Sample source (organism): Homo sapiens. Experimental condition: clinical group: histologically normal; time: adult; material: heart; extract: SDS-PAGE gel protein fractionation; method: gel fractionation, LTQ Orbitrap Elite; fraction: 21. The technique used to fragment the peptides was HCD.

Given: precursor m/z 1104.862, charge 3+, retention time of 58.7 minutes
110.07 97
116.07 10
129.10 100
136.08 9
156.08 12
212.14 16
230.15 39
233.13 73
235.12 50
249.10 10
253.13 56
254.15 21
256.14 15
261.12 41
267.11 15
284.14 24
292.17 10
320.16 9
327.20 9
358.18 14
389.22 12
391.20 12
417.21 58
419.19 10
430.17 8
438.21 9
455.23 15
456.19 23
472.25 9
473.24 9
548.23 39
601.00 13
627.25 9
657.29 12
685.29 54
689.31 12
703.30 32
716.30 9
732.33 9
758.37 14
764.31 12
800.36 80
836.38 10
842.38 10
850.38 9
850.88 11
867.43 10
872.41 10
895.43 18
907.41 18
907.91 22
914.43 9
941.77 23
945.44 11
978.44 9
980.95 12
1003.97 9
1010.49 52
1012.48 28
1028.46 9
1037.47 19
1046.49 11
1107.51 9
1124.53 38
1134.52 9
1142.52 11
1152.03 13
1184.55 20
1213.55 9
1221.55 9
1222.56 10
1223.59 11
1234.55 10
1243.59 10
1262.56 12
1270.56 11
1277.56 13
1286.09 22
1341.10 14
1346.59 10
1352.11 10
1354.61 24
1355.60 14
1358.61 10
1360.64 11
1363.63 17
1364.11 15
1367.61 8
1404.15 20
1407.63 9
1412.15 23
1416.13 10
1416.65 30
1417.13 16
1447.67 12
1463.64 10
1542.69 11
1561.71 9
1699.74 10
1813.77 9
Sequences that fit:
- TKPYPWGDGNHTLFHNSHVNPLPTGYEHP - 0.99
Calculated monoisotopic mass: 3311.5537 Da
Intensity explained: 45%
Protein: Cytochrome c oxidase subunit 6A2, mitochondrial (COX6A2, Q02221)
Protein positions: 69-97
Marked peaks:
immonium H	110.07
y1	116.07
immonium Y	136.08
b2-H2O	212.14
b2	230.15
y2-H2O	235.12
y2	253.13
b3	327.20
PYP internal	358.18
KPY internal	389.22
PTGY internal	419.19
YEH internal	430.17
NSHV internal	438.21
PWGD internal	456.19
b4-H2O	472.25
b4-NH3	473.24
PTGYE internal	548.23
PWGDGN internal	627.25
y6-H2O	685.29
y6	703.30
PYPWGD internal	716.30
y7	800.36
y8-H2O	895.43
y16-H2O++	914.43
b8	945.44
y9	1010.49
y10-NH3	1107.51
y10	1124.53
b20++	1152.03
y21++	1184.55
y11	1223.59
b12	1354.61
y12	1360.64
y24++	1363.63
y25++	1412.15
y14	1561.71